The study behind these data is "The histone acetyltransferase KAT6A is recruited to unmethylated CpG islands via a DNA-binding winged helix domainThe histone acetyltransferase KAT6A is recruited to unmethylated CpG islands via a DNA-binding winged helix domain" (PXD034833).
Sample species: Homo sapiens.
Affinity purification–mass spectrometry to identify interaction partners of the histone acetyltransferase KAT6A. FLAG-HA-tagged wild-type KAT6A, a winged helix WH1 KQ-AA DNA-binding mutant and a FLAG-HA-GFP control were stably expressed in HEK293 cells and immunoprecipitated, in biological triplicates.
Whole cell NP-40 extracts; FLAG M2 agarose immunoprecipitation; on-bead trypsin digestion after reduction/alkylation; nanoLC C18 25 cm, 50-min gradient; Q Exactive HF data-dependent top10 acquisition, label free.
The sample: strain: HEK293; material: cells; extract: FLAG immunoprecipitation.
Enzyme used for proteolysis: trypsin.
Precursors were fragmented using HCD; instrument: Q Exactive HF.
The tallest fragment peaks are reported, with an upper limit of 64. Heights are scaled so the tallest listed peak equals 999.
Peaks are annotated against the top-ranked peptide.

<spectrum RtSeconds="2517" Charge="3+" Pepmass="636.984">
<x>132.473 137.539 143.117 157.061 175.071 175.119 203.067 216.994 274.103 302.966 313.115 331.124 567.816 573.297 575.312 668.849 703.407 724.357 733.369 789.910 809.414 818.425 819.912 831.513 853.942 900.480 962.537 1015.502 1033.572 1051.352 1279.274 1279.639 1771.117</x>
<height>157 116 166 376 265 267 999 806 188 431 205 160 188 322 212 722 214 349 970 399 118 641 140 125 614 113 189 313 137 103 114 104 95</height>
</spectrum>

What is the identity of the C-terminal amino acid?
That is arginine (R).

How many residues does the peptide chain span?
Number of residues: 18.

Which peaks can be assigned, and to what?
203.067 (b2), 733.369 (y13(2+)), 668.849 (y12(2+)), 818.425 (y15(2+)), 853.942 (y16(2+)), 789.910 (y14(2+)), 724.357 (y13-H2O(2+)), 175.119 (y1), 175.071 (a2), 703.407 (y6), 575.312 (y5), 313.115 (b4-H2O), 962.537 (y8), 567.816 (y10(2+)), 274.103 (b3), 331.124 (b4), 1033.572 (y9), 831.513 (y7), 809.414 (y15-H2O(2+))

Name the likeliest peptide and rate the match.
SDAGLESDTAMKKGETLR (0.99)

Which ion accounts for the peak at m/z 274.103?
The peak at m/z 274.103 is assigned to b3, which represents the first 3 residues (SDA), charge 1+.

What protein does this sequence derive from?
Nucleolar RNA helicase 2 (DDX21, Q9NR30), residues 7 to 24.

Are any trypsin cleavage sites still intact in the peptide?
The peptide has 2, after K12 and K13.